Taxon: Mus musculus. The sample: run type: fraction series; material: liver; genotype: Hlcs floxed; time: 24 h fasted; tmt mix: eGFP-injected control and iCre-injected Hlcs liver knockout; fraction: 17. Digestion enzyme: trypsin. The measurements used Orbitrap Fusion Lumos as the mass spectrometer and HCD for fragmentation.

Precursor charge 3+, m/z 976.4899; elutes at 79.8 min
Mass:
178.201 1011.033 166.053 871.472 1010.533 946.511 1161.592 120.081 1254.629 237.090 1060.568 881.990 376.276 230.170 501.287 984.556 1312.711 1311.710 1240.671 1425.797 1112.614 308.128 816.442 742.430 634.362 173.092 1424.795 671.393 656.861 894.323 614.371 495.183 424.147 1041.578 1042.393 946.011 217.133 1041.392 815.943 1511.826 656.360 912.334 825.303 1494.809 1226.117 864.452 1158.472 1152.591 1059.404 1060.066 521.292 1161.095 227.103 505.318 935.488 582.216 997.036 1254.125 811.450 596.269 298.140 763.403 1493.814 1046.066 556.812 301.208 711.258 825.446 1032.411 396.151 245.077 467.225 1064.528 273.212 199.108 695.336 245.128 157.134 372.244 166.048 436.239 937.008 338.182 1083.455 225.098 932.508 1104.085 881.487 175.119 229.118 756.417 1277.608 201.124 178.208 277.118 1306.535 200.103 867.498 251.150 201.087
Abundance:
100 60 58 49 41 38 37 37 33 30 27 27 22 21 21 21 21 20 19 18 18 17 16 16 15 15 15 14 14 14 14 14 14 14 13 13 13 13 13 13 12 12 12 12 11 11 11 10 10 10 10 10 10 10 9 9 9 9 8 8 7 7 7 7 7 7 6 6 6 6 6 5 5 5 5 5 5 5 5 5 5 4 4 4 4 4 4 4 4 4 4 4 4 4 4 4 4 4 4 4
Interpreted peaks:
m/z 166.053: y1 +M(+15.99)
m/z 237.090: y2 +A
m/z 308.128: y3 +A
m/z 301.208: b1 +(+229.16)-A
m/z 372.244: b2 +A
m/z 501.287: b3 +E
m/z 614.371: b4 +L
m/z 671.393: b5 +G
m/z 742.430: b6 +A
m/z 871.472: b7 +E
m/z 984.556: b8 +L
m/z 1041.578: b9 +G
m/z 1112.614: b10 +A
m/z 1240.671: b11 +Q
m/z 1311.710: b12 +A
m/z 1424.795: b13 +I
m/z 1511.826: b14 +S
m/z 881.487: b16^2 +HL
m/z 946.011: b17^2 +E
m/z 1010.533: b18^2 +E
m/z 1060.066: b19^2 +V
m/z 1161.095: b21^2 +SD
m/z 1254.125: b23^2 +EG
m/z 173.092: y2-CH4SO
m/z 1493.814: b14-H2O
m/z 1494.809: b14-NH3
m/z 815.943: b15-H2O^2
m/z 937.008: b17-H2O^2
m/z 1152.591: b21-NH3^2
m/z 273.212: a1
m/z 338.182: int(ISH)
m/z 467.225: int(SHLE)
m/z 230.170: whole tag
m/z 816.442: b15-H2O^2 isotope
m/z 1011.033: b18^2 isotope
m/z 1312.711: b12 isotope
m/z 1425.797: b13 isotope
Candidate: (+229.16)-AAELGAELGAQAISHLEEVSDEGIAAM(+15.99)
Confidence: 99%
Modified residues: a TMT 6/10/11-plex tag on the N-terminus and oxidation on M27 | Chemical formula: C121[13C]4H204N31[15N]O46S | Calculated mass: 2926.4433 Da | Explained intensity: 47% | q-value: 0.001 | Protein match: Probable imidazolonepropionase (Amdhd1, Q9DBA8) | Location: 269-295 | Observed mass: 2926.448 Da | Residues whose order the peaks leave open: H15-L16, S20-D21, E22-G23